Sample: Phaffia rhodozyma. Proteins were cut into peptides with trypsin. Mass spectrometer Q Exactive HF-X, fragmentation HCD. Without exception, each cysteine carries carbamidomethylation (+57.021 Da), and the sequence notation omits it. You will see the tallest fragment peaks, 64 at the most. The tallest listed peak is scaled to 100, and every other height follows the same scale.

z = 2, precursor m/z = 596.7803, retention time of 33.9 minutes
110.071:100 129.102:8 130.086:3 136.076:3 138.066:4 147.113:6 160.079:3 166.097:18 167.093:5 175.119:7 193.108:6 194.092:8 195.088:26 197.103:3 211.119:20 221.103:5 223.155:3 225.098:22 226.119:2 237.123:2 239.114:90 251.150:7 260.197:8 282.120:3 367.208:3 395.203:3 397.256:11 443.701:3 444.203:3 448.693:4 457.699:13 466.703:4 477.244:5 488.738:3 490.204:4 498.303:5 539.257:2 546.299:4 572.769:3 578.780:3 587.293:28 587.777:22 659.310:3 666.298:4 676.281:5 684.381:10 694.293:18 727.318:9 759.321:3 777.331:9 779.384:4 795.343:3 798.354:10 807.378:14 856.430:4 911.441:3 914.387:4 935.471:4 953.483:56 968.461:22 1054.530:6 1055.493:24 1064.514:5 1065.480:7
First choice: HSGLAGMSYGGR
Probability: 99%
PTMs: none; Formula: C49H77N17O16S; Mass error: +0.5 ppm; Share of listed intensity explained: 33%; Cleavages seen: 7 of 11; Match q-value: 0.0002; Source protein: Sec63-domain-containing protein (A0A0F7SMR1); Observed mass: 1191.546 Da; Residues whose order the peaks leave open: G6-M7, S8-G11
Annotation: imm H 110.071; imm Y 136.076; y1 175.119; a2 197.103; b2 225.098; b3 282.120; a4 367.208; b4 395.203; b9-18^2+ 443.701; y5 539.257; p-18^2+ 587.777; y7 727.318; y8 798.354; y9 911.441; y10 968.461; y11 1055.493